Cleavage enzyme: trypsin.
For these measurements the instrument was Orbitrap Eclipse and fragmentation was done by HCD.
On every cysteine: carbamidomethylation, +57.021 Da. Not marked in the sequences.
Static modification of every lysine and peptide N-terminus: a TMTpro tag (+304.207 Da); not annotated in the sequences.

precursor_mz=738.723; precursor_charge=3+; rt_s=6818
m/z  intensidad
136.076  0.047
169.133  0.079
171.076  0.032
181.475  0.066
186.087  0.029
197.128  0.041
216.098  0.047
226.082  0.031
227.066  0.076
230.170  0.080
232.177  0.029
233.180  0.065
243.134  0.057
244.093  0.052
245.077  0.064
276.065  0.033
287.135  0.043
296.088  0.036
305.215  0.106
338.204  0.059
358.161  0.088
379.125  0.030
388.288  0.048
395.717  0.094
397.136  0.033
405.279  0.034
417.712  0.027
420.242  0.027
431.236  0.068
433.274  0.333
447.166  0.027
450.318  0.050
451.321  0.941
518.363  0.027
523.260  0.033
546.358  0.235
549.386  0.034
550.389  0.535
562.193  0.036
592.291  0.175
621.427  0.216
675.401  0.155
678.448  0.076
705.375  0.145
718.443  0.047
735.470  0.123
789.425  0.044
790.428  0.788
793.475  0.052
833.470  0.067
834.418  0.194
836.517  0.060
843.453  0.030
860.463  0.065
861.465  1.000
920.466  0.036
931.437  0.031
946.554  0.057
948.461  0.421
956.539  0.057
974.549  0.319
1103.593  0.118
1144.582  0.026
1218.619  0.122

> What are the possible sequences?
QLEDAIEDCTNAVK
ID confidence: very strong
Competing matches: none

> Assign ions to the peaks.
186.087 -> NA internal, 216.098 -> TN internal, 227.066 -> ED-H2O internal, 243.134 -> LE internal, 245.077 -> ED internal, 276.065 -> DC internal, 287.135 -> TNA internal, 305.215 -> tag ion, 358.161 -> LED internal, 405.279 -> a1, 433.274 -> b1, 447.166 -> CTNA internal, 451.321 -> y1, 518.363 -> a2, 546.358 -> b2, 550.389 -> y2, 621.427 -> y3, 675.401 -> b3, 718.443 -> y4-NH3, 735.470 -> y4, 790.428 -> b4, 833.470 -> a5, 836.517 -> y5, 843.453 -> b5-H2O, 861.465 -> b5, 946.554 -> a6, 956.539 -> b6-H2O, 974.549 -> b6, 1103.593 -> b7, 1218.619 -> b8